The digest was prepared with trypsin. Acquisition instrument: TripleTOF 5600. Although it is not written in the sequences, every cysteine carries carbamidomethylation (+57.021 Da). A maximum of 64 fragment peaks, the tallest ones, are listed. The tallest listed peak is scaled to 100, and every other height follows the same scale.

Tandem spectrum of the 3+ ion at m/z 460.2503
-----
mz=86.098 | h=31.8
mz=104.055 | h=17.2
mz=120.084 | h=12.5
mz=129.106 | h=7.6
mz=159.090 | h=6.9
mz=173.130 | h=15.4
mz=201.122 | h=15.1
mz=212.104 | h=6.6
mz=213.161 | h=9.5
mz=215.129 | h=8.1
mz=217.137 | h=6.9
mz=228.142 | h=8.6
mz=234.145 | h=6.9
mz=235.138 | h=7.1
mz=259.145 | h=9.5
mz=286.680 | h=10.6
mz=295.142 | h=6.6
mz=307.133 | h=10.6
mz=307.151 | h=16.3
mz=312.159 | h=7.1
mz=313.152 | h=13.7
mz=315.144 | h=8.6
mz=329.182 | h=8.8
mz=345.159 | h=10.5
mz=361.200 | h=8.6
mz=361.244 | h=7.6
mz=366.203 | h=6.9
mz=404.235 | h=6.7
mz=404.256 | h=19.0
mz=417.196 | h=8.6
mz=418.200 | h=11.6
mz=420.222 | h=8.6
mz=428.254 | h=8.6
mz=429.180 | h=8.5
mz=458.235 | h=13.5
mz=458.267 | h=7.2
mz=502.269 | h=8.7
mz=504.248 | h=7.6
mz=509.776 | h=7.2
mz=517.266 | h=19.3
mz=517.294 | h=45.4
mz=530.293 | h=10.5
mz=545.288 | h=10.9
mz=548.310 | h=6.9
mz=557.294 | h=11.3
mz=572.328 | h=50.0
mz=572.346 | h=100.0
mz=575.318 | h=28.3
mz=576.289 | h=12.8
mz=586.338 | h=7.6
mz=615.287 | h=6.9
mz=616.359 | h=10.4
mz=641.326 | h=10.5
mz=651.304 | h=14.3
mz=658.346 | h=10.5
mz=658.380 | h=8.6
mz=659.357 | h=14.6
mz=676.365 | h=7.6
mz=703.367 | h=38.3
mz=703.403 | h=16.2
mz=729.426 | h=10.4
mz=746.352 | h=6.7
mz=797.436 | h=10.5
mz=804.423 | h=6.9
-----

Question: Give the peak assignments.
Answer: y_3 +TIK (361.244); y_5 +PN (572.346); y_6 +M (703.367); y_7 +T (804.423); b_2 +TV (201.122); b_4 +IN (428.254); b_5 +F (575.318); b_6 +T (676.365); y_4-NH3 (458.267); b_6-H2O (658.346); a_2 (173.130); PNT-H2O internal (295.142); PNT internal (313.152); NTI internal (329.182); immonium L/I (86.098); immonium M (104.055)

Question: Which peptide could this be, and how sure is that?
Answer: {"TVINFTMPNTIK": "99%"}

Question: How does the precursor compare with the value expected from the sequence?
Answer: Theory gives m/z 460.2515; the error is then -2.6 ppm.

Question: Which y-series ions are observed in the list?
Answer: y3, y5, y6 and y7.

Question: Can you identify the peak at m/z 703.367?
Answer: Ion y_6 is the peak at m/z 703.367: the last 6 residues (MPNTIK), charge 1+.